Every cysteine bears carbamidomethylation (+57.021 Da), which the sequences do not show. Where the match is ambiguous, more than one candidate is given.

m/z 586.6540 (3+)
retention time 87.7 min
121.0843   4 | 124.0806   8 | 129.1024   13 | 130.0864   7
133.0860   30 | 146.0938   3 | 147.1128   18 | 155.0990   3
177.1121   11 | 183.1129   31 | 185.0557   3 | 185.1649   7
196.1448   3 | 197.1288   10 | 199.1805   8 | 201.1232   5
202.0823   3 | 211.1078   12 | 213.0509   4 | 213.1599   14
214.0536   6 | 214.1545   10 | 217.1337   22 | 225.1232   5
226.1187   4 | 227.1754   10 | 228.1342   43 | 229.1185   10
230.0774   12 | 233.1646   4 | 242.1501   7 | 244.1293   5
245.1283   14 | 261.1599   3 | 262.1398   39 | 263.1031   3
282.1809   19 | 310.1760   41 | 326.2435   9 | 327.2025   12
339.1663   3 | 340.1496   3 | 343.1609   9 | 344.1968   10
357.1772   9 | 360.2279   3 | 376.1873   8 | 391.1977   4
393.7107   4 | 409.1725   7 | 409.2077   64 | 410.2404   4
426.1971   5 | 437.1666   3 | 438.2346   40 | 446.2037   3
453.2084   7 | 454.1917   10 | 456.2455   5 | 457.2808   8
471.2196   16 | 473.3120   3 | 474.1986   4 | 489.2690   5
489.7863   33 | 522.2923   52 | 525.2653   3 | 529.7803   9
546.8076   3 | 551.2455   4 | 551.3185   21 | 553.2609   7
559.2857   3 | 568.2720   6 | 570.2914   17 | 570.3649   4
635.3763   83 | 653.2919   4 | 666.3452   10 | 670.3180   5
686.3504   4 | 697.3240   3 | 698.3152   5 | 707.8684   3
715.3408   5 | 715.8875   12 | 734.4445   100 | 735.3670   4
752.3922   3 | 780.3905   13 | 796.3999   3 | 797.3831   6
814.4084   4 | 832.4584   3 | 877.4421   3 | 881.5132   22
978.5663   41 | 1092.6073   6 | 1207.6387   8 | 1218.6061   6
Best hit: (pyro)-QVVQLDNPFVLLFDK
Probability: 0.99
PTMs: cyclisation to pyroglutamate on the N-terminus
Molecular formula: C84H128N18O23
Monoisotopic mass: 1756.9400 Da
Matched intensity: 80%
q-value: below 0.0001
Precursor neutral mass: 1756.940 Da
What each peak is: 147.1128: y(1), 262.1398: y(2), 409.2077: y(3), 522.2923: y(4), 635.3763: y(5), 734.4445: y(6), 881.5132: y(7), 978.5663: y(8), 489.7863: y(8)++, 1092.6073: y(9), 546.8076: y(9)++, 1207.6387: y(10), 211.1078: b(2), 310.1760: b(3), 438.2346: b(4), 551.3185: b(5), 666.3452: b(6), 780.3905: b(7), 877.4421: b(8), 129.1024: y(1)-H2O, 130.0864: y(1)-NH3, 244.1293: y(2)-H2O, 391.1977: y(3)-H2O, 715.8875: y(12)-H2O++, 183.1129: a(2), 282.1809: a(3), 410.2404: a(4), 752.3922: a(7), 185.1649: internal-VL-CO, 199.1805: internal-LL-CO, 201.1232: internal-LD-CO, 202.0823: internal-DN-CO, 213.1599: internal-VL, 214.1545: internal-QL-CO, 217.1337: internal-PF-CO, 227.1754: internal-LL, 228.1342: internal-VQ, 229.1185: internal-LD, 230.0774: internal-DN, 233.1646: internal-LF-CO, 242.1501: internal-QL, 245.1283: internal-PF, 261.1599: internal-LF, 263.1031: internal-FD, 326.2435: internal-VLL, 327.2025: internal-VVQ, 343.1609: internal-LDN, 344.1968: internal-PFV, 357.1772: internal-QLD, 360.2279: internal-FVL, 376.1873: internal-LFD, 456.2455: internal-VQLD, 457.2808: internal-PFVL, 471.2196: internal-QLDN, 473.3120: internal-FVLL, 474.1986: internal-DNPF, 489.2690: internal-LLFD, 570.3649: internal-PFVLL

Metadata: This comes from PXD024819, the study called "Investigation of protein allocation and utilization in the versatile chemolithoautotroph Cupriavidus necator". Species sampled: Cupriavidus necator H16. Recorded for this sample: strain: H16 (DSM 428); genome: GCA_000009285.2; material: whole cells; setting: chemostat steady state; medium: minimal medium, ammonium limitation (fructose carbon source); dilution rate: 0.25 per hour. Protein cleavage by trypsin. Peptides were fragmented with HCD and the spectra were recorded on Q Exactive HF.